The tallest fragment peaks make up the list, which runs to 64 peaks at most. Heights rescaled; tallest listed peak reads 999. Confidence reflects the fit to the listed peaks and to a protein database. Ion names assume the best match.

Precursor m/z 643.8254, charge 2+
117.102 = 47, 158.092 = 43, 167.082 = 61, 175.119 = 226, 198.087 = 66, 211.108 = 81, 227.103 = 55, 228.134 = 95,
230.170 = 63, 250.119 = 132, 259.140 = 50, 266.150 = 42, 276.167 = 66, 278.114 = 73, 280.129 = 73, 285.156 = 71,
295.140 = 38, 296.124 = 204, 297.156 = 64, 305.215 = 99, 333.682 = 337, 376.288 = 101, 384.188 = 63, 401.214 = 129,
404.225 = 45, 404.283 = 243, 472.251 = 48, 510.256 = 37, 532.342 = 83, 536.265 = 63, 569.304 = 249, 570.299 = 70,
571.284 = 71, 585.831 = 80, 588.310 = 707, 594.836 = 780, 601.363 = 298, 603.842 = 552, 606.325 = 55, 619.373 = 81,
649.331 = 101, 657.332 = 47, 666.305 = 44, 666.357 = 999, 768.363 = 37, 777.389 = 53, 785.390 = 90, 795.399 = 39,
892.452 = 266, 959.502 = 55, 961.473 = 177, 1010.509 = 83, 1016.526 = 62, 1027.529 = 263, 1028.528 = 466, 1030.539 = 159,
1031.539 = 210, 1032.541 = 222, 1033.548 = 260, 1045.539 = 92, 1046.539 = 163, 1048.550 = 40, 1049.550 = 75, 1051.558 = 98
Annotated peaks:
mz,ion
594.84,precursor-H3PO4++
588.31,y5+
601.36,b3-H3PO4+
404.28,b1+
175.12,y1+
376.29,a1+
305.22,tag ion
785.39,y7-H3PO4+
532.34,b2+
571.28,y5-NH3+
570.30,y5-H2O+
276.17,y2+
259.14,y2-NH3+
657.33,y6-H3PO4+
404.23,y3+
158.09,y1-NH3+
Call: [TMTpro]-VQS[Phospho]PSQTR
Confidence: 98%
PTMs: a TMTpro tag on the N-terminus and phosphorylation on S3
Elemental formula: C44[13C]7H89N14[15N]2O20P
Calculated monoisotopic mass: 1285.6352 Da
Intensity explained: 31%
Bond coverage: 6 of 7
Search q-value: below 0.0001
From protein: Nucleosome-remodeling factor subunit BPTF (BPTF, Q12830)
Organism: Homo sapiens
Observed mass: 1285.636 Da
Order taken from the database: P4-S5

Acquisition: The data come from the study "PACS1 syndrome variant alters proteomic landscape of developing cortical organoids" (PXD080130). The sample was prepared from Homo sapiens. Conditions of this sample: material: cortical organoids. Proteolysis was carried out with trypsin. Instrument: Orbitrap Fusion Lumos; fragmentation: HCD.